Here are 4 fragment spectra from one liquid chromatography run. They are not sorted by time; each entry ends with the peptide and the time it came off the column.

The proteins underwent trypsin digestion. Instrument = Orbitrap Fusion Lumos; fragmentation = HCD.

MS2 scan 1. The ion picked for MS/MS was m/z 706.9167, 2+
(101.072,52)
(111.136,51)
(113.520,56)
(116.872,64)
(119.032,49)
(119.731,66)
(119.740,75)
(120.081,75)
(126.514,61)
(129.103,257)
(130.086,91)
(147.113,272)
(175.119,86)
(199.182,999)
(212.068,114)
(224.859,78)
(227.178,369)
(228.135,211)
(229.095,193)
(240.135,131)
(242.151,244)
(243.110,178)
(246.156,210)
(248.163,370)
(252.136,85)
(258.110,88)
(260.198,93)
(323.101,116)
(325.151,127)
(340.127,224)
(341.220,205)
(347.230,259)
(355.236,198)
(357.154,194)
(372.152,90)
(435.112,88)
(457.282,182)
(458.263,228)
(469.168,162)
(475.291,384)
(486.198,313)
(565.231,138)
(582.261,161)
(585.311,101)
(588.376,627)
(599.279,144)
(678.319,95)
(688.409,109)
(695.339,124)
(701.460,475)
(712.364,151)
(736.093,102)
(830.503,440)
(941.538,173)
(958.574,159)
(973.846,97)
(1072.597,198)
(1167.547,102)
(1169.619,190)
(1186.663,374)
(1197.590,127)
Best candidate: LINNQEIIQVTK
Chance of being right: 99%
Ions assigned:
101.072	immonium Q
129.103	y1-H2O
130.086	y1-NH3
147.113	y1
199.182	a2
227.178	b2
228.135	internal IN
229.095	internal NN
242.151	internal IQ
243.110	internal NQ
248.163	y2
258.110	internal QE
341.220	b3
347.230	y3
355.236	internal IIQ
357.154	internal NNQ
372.152	internal NQE
457.282	y4-H2O
458.263	y4-NH3
475.291	y4
486.198	internal NNQE
585.311	y10-NH3++
588.376	y5
695.339	b6-NH3
701.460	y6
712.364	b6
830.503	y7
941.538	y8-NH3
958.574	y8
1072.597	y9
1169.619	y10-NH3
1186.663	y10
Retention time: 54.5 min

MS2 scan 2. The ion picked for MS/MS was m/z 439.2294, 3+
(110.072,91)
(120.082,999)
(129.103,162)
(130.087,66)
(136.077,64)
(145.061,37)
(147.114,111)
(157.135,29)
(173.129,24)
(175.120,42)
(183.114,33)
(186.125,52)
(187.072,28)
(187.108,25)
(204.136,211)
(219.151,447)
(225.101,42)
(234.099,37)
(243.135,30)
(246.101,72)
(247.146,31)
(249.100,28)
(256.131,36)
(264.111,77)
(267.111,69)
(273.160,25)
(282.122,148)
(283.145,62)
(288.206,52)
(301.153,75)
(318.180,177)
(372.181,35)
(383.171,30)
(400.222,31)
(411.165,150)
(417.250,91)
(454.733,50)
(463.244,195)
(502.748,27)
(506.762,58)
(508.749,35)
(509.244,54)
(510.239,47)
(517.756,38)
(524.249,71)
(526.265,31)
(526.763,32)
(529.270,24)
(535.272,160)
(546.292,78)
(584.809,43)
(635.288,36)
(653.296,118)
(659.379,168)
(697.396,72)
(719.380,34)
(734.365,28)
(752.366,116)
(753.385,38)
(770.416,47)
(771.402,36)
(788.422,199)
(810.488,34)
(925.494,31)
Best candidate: FVGSHELEVNGK
Chance of being right: 99%
Ions assigned:
110.072	immonium H
120.082	immonium F
129.103	y1-H2O
130.087	y1-NH3
145.061	internal GS
147.114	y1
186.125	y2-H2O
187.108	y2-NH3
204.136	y2
219.151	a2
225.101	internal SH
243.135	internal EL
247.146	b2
249.100	internal HE-H2O
264.111	internal GSH-H2O
267.111	internal HE
282.122	internal GSH
301.153	y3-NH3
318.180	y3
372.181	internal ELE
400.222	y4-NH3
411.165	internal GSHE
417.250	y4
454.733	y8-NH3++
463.244	y8++
506.762	y9++
509.244	internal HELE
526.265	y10-H2O++
526.763	y10-NH3++
529.270	y5-NH3
535.272	y10++
546.292	y5
584.809	y11++
659.379	y6
770.416	y7-H2O
771.402	y7-NH3
788.422	y7
Retention time: 38.8 min

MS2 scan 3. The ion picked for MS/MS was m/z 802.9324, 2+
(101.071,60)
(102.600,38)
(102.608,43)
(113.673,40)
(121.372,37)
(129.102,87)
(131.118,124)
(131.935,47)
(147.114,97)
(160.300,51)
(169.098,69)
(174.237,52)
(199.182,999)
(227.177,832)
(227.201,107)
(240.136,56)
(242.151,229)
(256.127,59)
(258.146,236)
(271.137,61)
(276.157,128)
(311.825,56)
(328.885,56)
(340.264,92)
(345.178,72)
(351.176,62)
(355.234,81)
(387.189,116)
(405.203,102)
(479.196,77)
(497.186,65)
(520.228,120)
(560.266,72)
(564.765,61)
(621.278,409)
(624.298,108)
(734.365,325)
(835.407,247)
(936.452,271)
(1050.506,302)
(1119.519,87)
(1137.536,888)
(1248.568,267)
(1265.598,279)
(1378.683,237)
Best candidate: LILQSNTTLTDEEK
Chance of being right: 99%
Ions assigned:
101.071	immonium Q
129.102	y1-H2O
147.114	y1
199.182	a2
227.177	b2
242.151	internal LQ
258.146	y2-H2O
276.157	y2
340.264	b3
355.234	internal ILQ
387.189	y3-H2O
405.203	y3
520.228	y4
560.266	y10-H2O++
621.278	y5
624.298	y11-H2O++
734.365	y6
835.407	y7
936.452	y8
1050.506	y9
1119.519	y10-H2O
1137.536	y10
1248.568	y11-NH3
1265.598	y11
1378.683	y12
Retention time: 53.1 min

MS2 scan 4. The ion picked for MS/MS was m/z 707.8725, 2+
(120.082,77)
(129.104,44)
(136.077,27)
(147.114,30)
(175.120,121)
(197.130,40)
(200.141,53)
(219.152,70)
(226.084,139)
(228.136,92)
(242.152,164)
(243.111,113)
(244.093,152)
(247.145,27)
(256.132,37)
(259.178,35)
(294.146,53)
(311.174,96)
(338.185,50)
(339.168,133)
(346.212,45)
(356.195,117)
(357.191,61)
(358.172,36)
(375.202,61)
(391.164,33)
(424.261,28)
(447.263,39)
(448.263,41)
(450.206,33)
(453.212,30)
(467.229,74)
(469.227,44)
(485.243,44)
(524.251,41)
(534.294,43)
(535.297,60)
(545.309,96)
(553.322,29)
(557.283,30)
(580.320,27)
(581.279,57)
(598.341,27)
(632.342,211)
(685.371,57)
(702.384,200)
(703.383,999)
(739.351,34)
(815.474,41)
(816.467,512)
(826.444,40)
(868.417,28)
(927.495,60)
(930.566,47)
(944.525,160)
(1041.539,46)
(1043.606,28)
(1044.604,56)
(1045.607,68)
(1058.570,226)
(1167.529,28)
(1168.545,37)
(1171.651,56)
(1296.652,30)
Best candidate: ENLNQIASGIAER
Chance of being right: 99%
Ions assigned:
175.120	y1
200.141	internal NL-CO
226.084	b2-H2O
228.136	internal NL
243.111	internal NQ
244.093	b2
339.168	b3-H2O
356.195	internal LNQ
357.191	y3-H2O
358.172	y3-NH3
375.202	y3
453.212	b4-H2O
545.309	y5
581.279	b5-H2O
632.342	y6
685.371	y7-H2O
703.383	y7
816.467	y8
927.495	y9-NH3
944.525	y9
1041.539	y10-NH3
1058.570	y10
1171.651	y11
Looks chimeric with: GALQNIIPASTGAAK (2+, m/z 706.41): y1 147.114, b3 242.152, y4 346.212, y5 447.263, y6 534.294, y8 702.384, y9 815.474
Retention time: 55.5 min